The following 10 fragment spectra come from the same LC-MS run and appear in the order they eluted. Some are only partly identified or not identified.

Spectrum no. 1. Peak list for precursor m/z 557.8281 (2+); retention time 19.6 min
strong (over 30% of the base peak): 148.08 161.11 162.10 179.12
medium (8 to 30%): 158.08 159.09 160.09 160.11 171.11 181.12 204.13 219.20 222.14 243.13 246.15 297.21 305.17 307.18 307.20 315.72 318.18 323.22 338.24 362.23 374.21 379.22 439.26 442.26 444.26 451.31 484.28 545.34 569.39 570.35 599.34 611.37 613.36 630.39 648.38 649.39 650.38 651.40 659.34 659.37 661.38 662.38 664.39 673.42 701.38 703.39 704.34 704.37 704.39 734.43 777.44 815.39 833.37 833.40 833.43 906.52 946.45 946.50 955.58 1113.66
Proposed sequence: unidentified

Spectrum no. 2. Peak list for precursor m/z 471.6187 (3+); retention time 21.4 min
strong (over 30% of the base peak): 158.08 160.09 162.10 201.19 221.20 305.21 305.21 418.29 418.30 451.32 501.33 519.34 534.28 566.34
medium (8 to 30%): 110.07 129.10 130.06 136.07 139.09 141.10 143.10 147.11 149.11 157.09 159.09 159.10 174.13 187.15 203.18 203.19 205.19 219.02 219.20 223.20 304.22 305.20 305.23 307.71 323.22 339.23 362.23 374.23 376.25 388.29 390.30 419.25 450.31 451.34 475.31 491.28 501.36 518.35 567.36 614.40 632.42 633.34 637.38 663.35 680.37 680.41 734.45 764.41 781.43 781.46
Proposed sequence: [+304.2054]-ITITNDK[+304.2054], medium, 80%
Interpreted peaks: 305.21 is intact tag; 390.30 is a1; 418.29 is b1; 451.32 is y1; 501.33 is b2-H2O; 519.34 is b2; 566.34 is y2; 632.42 is b3; 663.35 is y3-NH3; 680.37 is y3; 764.41 is y4-NH3; 781.43 is y4

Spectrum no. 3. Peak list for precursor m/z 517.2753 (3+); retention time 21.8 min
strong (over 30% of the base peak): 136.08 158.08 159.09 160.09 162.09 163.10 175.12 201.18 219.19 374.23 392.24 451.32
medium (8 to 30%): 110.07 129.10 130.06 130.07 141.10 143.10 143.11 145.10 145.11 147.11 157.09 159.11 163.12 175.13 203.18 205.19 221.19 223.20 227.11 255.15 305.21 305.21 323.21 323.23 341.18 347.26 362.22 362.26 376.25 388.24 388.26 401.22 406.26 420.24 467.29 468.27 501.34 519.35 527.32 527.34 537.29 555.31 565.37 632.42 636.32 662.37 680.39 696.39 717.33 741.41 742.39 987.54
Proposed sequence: [+304.2054]-SYWEDNK[+304.2054], medium, 70%
Interpreted peaks: 136.08 is Imm-Y; 159.09 is Imm-W; 305.21 is intact tag; 392.24 is b1; 451.32 is y1; 527.32 is a2; 537.29 is b2-H2O; 555.31 is b2; 565.37 is y2; 662.37 is y3-H2O; 680.39 is y3

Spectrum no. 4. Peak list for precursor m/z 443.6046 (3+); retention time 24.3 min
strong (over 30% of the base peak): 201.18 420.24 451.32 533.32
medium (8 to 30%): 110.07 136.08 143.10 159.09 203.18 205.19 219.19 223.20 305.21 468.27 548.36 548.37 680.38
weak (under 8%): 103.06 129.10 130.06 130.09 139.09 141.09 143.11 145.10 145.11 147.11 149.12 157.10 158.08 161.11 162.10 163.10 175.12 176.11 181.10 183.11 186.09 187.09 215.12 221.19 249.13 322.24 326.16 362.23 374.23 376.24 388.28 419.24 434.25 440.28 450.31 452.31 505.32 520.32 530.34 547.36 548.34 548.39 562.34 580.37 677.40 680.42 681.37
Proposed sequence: no peptide assigned

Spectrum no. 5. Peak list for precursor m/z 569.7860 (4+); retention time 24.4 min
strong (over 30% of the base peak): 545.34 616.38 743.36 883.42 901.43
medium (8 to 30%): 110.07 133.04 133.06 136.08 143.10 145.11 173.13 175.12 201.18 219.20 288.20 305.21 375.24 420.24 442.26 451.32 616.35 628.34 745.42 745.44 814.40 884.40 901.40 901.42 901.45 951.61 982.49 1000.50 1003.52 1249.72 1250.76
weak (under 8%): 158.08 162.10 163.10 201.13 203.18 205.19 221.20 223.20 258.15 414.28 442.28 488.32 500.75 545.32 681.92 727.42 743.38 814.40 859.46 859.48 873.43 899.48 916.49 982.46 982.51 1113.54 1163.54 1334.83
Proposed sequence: [+304.2054]-HGEDASVIC[+57.0215]SGNEAGLSLR, high, 99%
Modifications: an iTRAQ 8-plex tag on the N-terminus and carbamidomethylation on C9
Theoretical neutral mass: 2275.1170 Da
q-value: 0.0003
Interpreted peaks: 110.07 is Imm-H; 133.04 is Imm-C(cam); 175.12 is y1; 258.15 is internal ASV; 288.20 is y2; 375.24 is y3; 414.28 is a1; 488.32 is y4; 500.75 is b7++; 545.34 is y5; 616.38 is y6; 628.34 is b3; 743.36 is b4; 745.42 is y7; 814.40 is b5; 859.46 is y8; 883.42 is b6-H2O; 901.43 is b6; 916.49 is y9; 982.49 is b7-H2O; 1000.50 is b7; 1003.52 is y10; 1163.54 is y11

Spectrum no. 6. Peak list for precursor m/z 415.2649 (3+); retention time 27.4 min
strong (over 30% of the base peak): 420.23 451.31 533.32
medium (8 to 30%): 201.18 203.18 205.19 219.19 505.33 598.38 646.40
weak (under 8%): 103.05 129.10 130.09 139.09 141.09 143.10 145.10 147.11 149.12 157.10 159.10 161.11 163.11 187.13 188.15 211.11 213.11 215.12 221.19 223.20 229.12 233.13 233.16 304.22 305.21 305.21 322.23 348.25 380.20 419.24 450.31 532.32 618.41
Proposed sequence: unknown

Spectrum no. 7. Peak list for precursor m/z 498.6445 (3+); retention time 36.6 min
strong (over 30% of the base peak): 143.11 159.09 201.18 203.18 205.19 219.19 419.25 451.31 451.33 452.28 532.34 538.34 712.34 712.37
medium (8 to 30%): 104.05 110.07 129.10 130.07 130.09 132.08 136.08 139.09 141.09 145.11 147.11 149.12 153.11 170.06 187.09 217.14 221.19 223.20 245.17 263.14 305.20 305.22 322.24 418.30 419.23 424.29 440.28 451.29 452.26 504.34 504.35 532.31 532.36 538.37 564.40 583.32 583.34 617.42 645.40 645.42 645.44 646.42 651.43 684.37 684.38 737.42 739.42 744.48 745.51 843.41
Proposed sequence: [+304.2054]-INDPVVTK[+304.2054], low, 40%
Interpreted peaks: 418.30 is b1; 424.29 is y5++; 451.31 is y1; 504.35 is a2; 532.34 is b2; 651.43 is y3

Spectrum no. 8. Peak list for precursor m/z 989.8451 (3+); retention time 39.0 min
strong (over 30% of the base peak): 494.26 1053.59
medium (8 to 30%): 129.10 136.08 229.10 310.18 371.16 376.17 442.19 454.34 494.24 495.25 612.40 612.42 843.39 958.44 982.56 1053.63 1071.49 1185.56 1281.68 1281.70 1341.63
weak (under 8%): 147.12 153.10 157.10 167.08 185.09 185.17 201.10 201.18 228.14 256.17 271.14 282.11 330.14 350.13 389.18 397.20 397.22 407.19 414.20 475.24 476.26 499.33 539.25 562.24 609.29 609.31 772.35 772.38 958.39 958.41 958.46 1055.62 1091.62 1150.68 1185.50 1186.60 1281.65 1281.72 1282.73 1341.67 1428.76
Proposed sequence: unidentified

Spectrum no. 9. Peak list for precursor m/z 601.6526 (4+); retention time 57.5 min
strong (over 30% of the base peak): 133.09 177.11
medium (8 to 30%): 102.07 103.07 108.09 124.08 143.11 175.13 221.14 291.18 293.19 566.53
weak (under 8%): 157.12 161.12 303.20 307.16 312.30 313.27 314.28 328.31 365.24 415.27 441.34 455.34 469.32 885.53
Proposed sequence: no peptide assigned

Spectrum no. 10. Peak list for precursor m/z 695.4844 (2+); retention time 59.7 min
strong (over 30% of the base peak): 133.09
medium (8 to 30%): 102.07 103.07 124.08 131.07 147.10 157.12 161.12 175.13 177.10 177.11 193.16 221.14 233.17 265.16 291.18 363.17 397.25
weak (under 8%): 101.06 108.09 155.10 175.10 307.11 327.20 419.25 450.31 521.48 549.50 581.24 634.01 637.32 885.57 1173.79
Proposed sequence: no reliable match

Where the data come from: Organism: Felis catus. Protease for the digest: trypsin. Instrument: TripleTOF 5600.